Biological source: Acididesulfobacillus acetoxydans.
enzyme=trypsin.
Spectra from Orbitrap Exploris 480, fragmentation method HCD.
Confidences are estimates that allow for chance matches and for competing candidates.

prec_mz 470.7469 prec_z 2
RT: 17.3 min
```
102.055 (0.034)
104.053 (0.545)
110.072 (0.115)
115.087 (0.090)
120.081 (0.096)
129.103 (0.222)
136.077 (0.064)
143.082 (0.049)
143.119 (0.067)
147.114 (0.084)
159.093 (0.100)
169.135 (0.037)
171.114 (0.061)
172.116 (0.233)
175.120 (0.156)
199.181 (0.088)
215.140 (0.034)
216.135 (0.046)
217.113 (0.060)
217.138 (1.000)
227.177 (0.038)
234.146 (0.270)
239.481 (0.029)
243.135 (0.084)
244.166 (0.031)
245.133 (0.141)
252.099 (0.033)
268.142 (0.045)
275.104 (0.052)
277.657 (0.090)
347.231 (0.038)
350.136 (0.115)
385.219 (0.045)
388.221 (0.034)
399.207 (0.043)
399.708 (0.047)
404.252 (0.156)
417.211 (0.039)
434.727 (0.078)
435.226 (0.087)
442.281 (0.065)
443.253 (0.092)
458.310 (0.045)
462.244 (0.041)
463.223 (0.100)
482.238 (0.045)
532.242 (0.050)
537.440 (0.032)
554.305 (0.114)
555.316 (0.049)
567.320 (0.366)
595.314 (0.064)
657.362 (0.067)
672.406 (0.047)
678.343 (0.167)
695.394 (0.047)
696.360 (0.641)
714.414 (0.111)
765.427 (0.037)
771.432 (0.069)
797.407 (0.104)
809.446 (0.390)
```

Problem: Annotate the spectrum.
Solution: 147.114 (y1+ +K); 234.146 (y2+ +S); 347.231 (y3+ +I); 404.252 (y4+ +G); 567.320 (y5+ +Y); 696.360 (y6+ +E); 809.446 (y7+ +L); 245.133 (b2+ +ML); 129.103 (y1-H2O+); 216.135 (y2-H2O+); 678.343 (y6-H2O+); 217.138 (a2+); 143.119 (GI-CO internal); 171.114 (GI internal); 215.140 (LE-CO internal); 243.135 (LE internal); 350.136 (EYG internal); 463.223 (LEYG internal); 102.055 (immonium E); 104.053 (immonium M); 136.077 (immonium Y)

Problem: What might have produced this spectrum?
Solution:
  MLEYGISK | 99%

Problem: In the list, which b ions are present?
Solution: b2.

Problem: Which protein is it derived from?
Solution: Transposase (DEACI_3332, A0A8S0VY61), residues 98 to 105.

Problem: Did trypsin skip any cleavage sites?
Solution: There are none.

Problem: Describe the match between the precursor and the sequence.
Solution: A theoretical m/z of 470.7441 puts the error at +6.0 ppm.